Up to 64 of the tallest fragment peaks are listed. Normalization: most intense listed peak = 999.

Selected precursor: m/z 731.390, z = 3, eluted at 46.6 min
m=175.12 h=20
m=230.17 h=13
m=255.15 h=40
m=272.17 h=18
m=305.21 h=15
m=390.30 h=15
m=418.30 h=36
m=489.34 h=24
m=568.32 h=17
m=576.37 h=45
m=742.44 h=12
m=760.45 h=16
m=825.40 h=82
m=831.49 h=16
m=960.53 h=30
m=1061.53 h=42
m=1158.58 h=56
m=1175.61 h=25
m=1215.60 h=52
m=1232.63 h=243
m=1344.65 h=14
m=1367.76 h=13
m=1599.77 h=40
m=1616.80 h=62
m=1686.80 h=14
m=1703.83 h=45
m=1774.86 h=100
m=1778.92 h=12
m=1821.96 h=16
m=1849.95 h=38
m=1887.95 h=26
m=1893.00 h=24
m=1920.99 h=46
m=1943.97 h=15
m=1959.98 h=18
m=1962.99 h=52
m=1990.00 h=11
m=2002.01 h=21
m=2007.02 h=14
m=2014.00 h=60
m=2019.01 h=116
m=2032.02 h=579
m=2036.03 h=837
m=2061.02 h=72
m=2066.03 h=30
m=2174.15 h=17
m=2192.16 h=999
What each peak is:
y1 175.12
y2-NH3 255.15
y2 272.17
whole tag 305.21
a1 390.30
b1 418.30
b2 489.34
y6 568.32
b3 576.37
b5-H2O 742.44
b5 760.45
y8 825.40
b6 831.49
b7 960.53
y10-NH3 1061.53
y11-NH3 1158.58
y11 1175.61
y12-NH3 1215.60
y12 1232.63
y13-NH3 1344.65
b11 1367.76
y16-NH3 1599.77
y16 1616.80
y17-NH3 1686.80
y17 1703.83
y18 1774.86
b15 1778.92
a16 1821.96
b16 1849.95
a17 1893.00
b17 1920.99
precursor 2192.16
Rank 1: (tmtpro)-LASPSAEGPPRPC(cam)PGAAPR (99%)
PTMs: a TMTpro tag on the N-terminus and carbamidomethylation on C13; Elemental formula: C88[13C]7H155N27[15N]2O28S; Share of listed intensity explained: 54%; Backbone bonds with an ion: 13 of 18; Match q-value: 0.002; Species: Rattus norvegicus; Neutral mass: 2191.148 Da; Cleavage: one end was not made by the enzyme

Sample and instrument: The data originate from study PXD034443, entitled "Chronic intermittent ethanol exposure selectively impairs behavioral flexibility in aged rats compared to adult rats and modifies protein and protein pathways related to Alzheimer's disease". Sample source (organism): Rattus norvegicus. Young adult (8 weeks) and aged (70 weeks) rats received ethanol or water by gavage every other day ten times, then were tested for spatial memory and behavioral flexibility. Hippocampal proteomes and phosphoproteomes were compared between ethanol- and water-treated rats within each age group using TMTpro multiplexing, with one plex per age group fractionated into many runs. Recorded for this sample: material: hippocampus; time: young adult (8 weeks old at start); tmt mix: ethanol gavage and water gavage rats; fraction: 2. Digestion enzyme: trypsin. The experiment used Q Exactive HF as its mass spectrometer.